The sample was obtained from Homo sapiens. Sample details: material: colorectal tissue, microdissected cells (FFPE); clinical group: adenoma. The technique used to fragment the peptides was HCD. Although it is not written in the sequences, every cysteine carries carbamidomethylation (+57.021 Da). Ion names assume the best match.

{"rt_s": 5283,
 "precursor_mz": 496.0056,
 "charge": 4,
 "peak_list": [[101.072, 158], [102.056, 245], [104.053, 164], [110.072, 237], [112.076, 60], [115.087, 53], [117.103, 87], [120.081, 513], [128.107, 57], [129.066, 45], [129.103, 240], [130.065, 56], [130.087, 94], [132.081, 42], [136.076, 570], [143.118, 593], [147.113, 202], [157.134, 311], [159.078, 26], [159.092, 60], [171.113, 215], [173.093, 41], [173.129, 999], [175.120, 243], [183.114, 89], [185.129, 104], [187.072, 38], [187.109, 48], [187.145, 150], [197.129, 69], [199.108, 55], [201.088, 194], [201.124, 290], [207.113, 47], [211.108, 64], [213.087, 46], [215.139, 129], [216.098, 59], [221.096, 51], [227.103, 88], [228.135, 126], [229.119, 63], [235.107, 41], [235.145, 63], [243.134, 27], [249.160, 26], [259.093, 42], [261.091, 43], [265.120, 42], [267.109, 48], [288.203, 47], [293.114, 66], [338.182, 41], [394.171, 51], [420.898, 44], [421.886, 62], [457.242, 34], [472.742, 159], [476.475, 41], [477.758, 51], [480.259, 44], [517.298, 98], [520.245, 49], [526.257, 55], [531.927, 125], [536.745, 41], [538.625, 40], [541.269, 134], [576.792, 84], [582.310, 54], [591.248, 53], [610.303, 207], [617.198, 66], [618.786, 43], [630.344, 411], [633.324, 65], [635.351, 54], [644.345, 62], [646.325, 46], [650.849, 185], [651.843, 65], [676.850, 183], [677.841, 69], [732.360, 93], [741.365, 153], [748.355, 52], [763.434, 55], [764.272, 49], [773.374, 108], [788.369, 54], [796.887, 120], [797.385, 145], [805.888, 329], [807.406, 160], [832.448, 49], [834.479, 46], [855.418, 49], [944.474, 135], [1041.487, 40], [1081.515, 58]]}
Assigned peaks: 175.12 [y1+] | 288.20 [y2+] | 644.35 [y5+] | 807.41 [y6+] | 944.47 [y7+] | 472.74 [y7++] | 1081.52 [y8+] | 541.27 [y8++] | 576.79 [y9++] | 633.32 [y10++] | 676.85 [y11++] | 741.37 [y12++] | 805.89 [y13++] | 855.42 [y14++] | 201.12 [b2+] | 732.36 [y12-H2O++] | 796.89 [y13-H2O++] | 797.39 [y13-NH3++] | 183.11 [b2-H2O+] | 173.13 [a2+] | 101.07 [Q immonium] | 102.06 [E immonium] | 110.07 [H immonium] | 136.08 [Y immonium]
What it could be:
1. TVAVEESIAHHYNNQIR (very strong, 99%)
Mods: none
Chemical formula: C85H133N27O28
Monoisotopic mass: 1979.9813 Da
Precursor mass error: +6.0 ppm
Explained intensity: 40%
Protein match: NADPH-dependent 3-demethoxyubiquinone 3-hydroxylase, mitochondrial (COQ7, Q99807)
Protein positions: 138-154
Protein's organism: Homo sapiens